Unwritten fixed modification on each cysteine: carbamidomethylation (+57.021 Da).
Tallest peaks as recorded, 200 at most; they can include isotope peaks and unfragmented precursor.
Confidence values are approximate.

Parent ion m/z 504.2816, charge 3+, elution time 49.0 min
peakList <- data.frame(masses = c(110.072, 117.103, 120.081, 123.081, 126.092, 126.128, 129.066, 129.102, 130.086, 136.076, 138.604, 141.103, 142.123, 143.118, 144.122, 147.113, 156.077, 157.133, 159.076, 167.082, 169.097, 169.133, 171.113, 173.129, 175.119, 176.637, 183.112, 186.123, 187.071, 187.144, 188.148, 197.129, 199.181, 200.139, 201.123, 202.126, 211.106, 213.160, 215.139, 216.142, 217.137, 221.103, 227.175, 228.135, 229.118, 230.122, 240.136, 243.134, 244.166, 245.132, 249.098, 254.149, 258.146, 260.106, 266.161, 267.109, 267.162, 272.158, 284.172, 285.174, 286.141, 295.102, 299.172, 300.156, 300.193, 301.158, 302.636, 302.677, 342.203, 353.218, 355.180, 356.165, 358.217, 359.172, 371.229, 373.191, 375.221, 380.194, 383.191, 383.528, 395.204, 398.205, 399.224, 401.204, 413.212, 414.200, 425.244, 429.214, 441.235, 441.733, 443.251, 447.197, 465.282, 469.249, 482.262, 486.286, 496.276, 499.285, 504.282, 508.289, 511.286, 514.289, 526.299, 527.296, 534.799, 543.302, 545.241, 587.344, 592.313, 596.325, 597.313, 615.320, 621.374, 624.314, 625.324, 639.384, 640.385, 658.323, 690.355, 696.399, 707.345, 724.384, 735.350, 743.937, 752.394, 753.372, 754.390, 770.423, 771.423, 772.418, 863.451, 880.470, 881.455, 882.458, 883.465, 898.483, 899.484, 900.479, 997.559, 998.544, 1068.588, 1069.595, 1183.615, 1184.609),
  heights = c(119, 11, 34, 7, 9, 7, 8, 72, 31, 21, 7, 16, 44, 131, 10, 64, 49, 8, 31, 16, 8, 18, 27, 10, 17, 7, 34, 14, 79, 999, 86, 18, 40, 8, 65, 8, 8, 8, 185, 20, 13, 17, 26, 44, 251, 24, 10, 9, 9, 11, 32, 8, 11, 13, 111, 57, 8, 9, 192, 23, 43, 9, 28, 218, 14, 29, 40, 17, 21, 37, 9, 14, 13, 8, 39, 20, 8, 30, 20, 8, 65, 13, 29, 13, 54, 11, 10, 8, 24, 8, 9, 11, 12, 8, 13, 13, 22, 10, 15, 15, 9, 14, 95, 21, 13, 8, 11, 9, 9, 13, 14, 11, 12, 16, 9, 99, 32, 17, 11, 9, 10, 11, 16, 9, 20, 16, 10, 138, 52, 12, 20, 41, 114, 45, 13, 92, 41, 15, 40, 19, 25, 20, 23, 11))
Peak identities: 110.072 is Imm-H | 129.102 is y1-H2O+ | 130.086 is y1-NH3+ | 143.118 is internal AV-CO | 144.122 is internal AV-CO iso1 | 147.113 is y1+ | 159.076 is internal DA-CO | 171.113 is internal AV | 187.071 is internal DA | 187.144 is a2+ | 188.148 is a2+ iso1 | 197.129 is b2-H2O+ | 199.181 is internal LL-CO | 200.139 is internal VQ-CO | 201.123 is internal LD-CO | 202.126 is internal LD-CO iso1 | 215.139 is b2+ | 216.142 is b2+ iso1 | 217.137 is internal ML-CO | 227.175 is internal LL | 228.135 is internal VQ | 229.118 is internal LD | 230.122 is internal LD iso1 | 243.134 is internal LE | 245.132 is internal ML | 249.098 is internal EH-H2O | 260.106 is internal QM | 266.161 is y2-H2O+ | 267.109 is internal EH | 267.162 is y2-H2O+ iso1 | 284.172 is y2+ | 285.174 is y2+ iso1 | 286.141 is internal DAV | 299.172 is internal AVQ | 300.156 is internal LDA | 301.158 is internal LDA iso1 | 342.203 is internal LLD | 358.217 is internal MLL | 359.172 is internal VQM | 373.191 is internal QML | 380.194 is internal LEH | 395.204 is y3-H2O+ | 399.224 is internal LDAV | 413.212 is y3+ | 414.200 is internal DAVQ | 425.244 is b4-H2O+ | 441.235 is y7-NH3++ | 441.733 is y7-NH3++ iso1 | 443.251 is b4+ | 496.276 is b5-H2O+ | 504.282 is parent+++ | 508.289 is y4-H2O+ | 514.289 is b5+ | 526.299 is y4+ | 534.799 is y9++ | 592.313 is y10++ | 621.374 is y5-H2O+ | 639.384 is y5+ | 640.385 is y5+ iso1 | 724.384 is b7-NH3+ | 770.423 is y6+ | 771.423 is y6+ iso1 | 880.470 is y7-H2O+ | 881.455 is y7-NH3+ | 882.458 is y7-NH3+ iso1 | 883.465 is y7-NH3+ iso2 | 898.483 is y7+ | 899.484 is y7+ iso1 | 997.559 is y8+ | 1068.588 is y9+ | 1069.595 is y9+ iso1 | 1183.615 is y10+ | 1184.609 is y10+ iso1
Possible peptides:
  TLLDAVQMLLEHK [high]
PTMs: none | Monoisotopic mass: 1509.8225 Da | Error: +0.3 ppm | Matched intensity: 81% | Observed mass: 1509.823 Da | Order taken from the database: T1-L2

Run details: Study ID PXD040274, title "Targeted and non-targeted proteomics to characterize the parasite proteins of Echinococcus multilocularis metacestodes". Source organism: Echinococcus multilocularis. Sample conditions: material: metacestode vesicle tissue; method: nanoLC C18, Q Exactive, data-dependent label-free. Cleavage enzyme: trypsin. The method of fragmentation was HCD.